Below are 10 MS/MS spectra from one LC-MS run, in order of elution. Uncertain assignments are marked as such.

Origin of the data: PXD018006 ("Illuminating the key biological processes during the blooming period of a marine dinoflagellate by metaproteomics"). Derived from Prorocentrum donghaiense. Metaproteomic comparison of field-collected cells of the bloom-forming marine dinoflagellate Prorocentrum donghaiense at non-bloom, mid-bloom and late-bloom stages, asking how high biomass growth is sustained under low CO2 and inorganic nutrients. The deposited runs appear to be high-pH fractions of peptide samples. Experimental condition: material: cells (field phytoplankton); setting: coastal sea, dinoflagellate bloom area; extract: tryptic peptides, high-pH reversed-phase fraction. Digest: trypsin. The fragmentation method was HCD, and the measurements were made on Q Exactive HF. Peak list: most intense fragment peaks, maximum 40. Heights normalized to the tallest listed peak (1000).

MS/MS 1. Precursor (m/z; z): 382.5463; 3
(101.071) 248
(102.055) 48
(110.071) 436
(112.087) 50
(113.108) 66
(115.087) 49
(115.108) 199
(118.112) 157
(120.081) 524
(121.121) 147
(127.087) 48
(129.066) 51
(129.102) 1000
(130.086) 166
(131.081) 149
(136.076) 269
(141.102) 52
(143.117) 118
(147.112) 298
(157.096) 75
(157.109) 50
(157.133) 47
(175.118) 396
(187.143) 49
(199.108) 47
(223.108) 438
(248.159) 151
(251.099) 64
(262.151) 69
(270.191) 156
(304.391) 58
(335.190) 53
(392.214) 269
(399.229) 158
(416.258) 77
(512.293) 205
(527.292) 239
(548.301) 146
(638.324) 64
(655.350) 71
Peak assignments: y1 (147.112); y2 (248.159); y3 (335.190); y4 (392.214); b2 (270.191); b3 (399.229); b4 (527.292); y1-H2O (129.102); y1-NH3 (130.086); b2-NH3^2 (127.087); immonium Q (101.071); immonium E (102.055); immonium R-NH3 (112.087)
Best candidate: RLEQVGAGSTK
Match confidence: 0.98
Runners-up: none

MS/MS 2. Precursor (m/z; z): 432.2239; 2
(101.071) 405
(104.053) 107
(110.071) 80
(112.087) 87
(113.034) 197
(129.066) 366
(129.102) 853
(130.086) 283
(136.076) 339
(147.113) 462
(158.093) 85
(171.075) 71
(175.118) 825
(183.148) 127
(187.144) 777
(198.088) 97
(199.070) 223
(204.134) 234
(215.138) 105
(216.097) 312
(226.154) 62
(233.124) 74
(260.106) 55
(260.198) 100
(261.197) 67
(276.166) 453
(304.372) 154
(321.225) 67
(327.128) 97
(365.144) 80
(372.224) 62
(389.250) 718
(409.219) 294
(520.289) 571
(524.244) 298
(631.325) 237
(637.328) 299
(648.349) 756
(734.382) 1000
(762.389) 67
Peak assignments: y1 (175.118); y2 (276.166); y3 (389.250); y4 (520.289); y5 (648.349); y6 (762.389); b2 (216.097); y1-NH3 (158.093); y3-NH3 (372.224); y5-NH3 (631.325); b2-H2O (198.088); b2-NH3 (199.070); b3-NH3 (327.128); immonium Q (101.071); immonium M (104.053); immonium R-NH3 (112.087)
Best candidate: TNQMLTR
Match confidence: 0.98
Runners-up: none

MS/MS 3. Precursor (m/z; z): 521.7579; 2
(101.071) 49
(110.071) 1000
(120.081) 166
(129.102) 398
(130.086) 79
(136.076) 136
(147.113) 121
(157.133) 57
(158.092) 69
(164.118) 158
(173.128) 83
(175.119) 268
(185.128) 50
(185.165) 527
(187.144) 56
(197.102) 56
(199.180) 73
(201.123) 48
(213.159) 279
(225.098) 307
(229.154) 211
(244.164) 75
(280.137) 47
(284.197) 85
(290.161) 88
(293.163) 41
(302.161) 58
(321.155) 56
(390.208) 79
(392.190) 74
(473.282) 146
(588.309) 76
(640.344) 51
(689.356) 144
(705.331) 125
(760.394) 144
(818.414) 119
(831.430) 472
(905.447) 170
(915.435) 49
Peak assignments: y1 (175.119); y4 (390.208); y6 (705.331); y7 (818.414); y8 (905.447); b2 (225.098); y1-NH3 (158.092); a2 (197.102); immonium H (110.071)
Best candidate: HSIWEGGTR
Match confidence: 0.90
Runners-up: none

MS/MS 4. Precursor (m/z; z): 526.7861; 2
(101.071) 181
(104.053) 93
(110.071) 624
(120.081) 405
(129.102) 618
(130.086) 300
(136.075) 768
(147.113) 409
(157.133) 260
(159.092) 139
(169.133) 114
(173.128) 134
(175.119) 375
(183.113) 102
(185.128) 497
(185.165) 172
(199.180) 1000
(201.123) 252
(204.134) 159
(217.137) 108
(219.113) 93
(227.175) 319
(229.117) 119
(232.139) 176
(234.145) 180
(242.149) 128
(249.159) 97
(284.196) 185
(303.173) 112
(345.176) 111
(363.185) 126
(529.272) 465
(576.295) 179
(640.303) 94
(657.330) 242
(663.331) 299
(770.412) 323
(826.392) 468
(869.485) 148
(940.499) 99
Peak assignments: y1 (147.113); y2 (234.145); y3 (363.185); y6 (576.295); y7 (663.331); y8 (826.392); b2 (227.175); y1-H2O (129.102); y1-NH3 (130.086); y3-H2O (345.176); a2 (199.180); immonium Y (136.075)
Best candidate: LLYSGGVESK
Match confidence: 0.95
Runners-up: none

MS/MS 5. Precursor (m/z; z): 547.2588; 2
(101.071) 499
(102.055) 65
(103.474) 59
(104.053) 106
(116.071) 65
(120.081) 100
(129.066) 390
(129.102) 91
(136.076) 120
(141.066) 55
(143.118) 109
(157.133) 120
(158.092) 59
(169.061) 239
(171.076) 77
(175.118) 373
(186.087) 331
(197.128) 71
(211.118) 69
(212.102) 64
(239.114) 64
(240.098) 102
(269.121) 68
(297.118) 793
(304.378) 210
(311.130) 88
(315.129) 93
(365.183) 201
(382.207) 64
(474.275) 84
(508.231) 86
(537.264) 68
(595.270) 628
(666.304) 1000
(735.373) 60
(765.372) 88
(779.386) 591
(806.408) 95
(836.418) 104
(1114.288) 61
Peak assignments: none made
Best candidate: no reliable match

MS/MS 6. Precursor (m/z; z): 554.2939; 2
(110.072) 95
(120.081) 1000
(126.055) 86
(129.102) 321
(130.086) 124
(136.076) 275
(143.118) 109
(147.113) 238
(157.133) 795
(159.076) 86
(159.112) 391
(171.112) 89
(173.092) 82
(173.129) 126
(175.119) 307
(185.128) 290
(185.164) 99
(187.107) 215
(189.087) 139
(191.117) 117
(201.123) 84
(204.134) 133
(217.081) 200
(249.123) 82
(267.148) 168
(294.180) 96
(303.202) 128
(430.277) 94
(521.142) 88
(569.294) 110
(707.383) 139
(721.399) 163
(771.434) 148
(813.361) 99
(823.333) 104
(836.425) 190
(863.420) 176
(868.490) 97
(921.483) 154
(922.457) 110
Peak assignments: y1 (175.119); y7 (721.399); y9 (921.483); b2 (187.107); a2 (159.112); immonium F (120.081)
Best candidate: SVAEGFGATLR
Match confidence: 0.45
Runners-up: none

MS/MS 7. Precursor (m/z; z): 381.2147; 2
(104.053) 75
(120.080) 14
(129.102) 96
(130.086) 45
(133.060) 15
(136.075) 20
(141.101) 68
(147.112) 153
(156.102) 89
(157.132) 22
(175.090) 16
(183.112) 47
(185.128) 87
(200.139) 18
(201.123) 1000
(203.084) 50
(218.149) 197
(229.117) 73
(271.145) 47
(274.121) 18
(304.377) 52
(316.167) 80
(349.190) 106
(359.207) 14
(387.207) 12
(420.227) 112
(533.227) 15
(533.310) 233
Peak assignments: y1 (147.112); y2 (218.149); y3 (349.190); y4 (420.227); y5 (533.310); b2 (229.117); y1-H2O (129.102); y1-NH3 (130.086); y2-H2O (200.139); a2 (201.123); LA-CO internal (157.132); AM-CO internal (175.090); LA internal (185.128); AM internal (203.084); AMA internal (274.121); LAM internal (316.167); LAMA internal (387.207); immonium M (104.053)
Best candidate: DILAMAK
Match confidence: 0.80
Runners-up: none

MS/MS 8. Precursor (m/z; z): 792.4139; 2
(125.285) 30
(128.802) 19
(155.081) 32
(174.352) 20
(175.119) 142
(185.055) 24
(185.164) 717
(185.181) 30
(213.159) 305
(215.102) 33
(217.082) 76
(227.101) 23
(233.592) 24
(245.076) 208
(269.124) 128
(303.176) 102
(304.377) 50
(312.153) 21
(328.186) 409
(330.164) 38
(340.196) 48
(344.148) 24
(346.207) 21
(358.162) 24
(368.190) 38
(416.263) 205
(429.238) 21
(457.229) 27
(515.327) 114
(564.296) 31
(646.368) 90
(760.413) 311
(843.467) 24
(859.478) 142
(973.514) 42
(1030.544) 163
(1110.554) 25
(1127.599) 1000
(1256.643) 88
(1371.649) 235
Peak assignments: none made
Best candidate: unidentified

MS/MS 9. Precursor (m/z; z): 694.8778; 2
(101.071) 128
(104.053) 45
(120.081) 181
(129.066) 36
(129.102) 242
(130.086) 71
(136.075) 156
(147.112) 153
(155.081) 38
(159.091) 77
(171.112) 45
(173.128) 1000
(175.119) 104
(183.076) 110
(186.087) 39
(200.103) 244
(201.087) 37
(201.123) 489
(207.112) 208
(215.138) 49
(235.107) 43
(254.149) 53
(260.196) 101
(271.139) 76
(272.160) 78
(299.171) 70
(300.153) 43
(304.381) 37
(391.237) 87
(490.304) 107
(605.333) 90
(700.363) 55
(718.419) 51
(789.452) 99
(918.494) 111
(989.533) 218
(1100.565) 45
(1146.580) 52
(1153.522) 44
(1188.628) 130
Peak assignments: y1 (147.112); y2 (260.196); y3 (391.237); y8 (918.494); y9 (989.533); y11 (1188.628); b2 (201.123); b3 (272.160); y1-H2O (129.102); y1-NH3 (130.086); y10-NH3 (1100.565); b3-H2O (254.149); a2 (173.128); VA internal (171.112); AQ internal (200.103); AQA internal (271.139); VAQ internal (299.171); ALD internal (300.153); immonium Q (101.071); immonium M (104.053)
Best candidate: TVAQAVALDEMLK
Match confidence: 0.95
Runners-up: none

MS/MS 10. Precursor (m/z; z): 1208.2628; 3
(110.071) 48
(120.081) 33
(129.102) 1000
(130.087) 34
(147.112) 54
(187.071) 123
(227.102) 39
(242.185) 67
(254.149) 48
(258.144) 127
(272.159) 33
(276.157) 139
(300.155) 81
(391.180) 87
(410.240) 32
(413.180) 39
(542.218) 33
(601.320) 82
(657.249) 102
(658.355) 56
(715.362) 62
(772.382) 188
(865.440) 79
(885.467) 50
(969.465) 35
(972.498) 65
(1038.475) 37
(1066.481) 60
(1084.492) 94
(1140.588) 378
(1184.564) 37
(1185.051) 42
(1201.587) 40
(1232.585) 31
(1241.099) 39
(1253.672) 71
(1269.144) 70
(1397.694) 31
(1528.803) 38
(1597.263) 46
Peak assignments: y1 (147.112); y2 (276.157); y3 (391.180); y5 (601.320); y7 (715.362); y8 (772.382); y9 (885.467); y10 (972.498); y12 (1140.588); y13 (1253.672); y15 (1528.803); b2 (187.071); b3 (300.155); b8 (969.465); b9 (1084.492); y1-H2O (129.102); y1-NH3 (130.087); y2-H2O (258.144); b4-H2O (410.240); b5-H2O^2 (254.149); b9-H2O (1066.481); a3 (272.159); PE internal (227.102); IK internal (242.185); PEW internal (413.180); PEWED internal (657.249); immonium H (110.071); immonium F (120.081)
Best candidate: EGIKPEWEDPTNATGGHFQFQLPASLGGGPIDEK
Match confidence: 0.90
Runners-up: none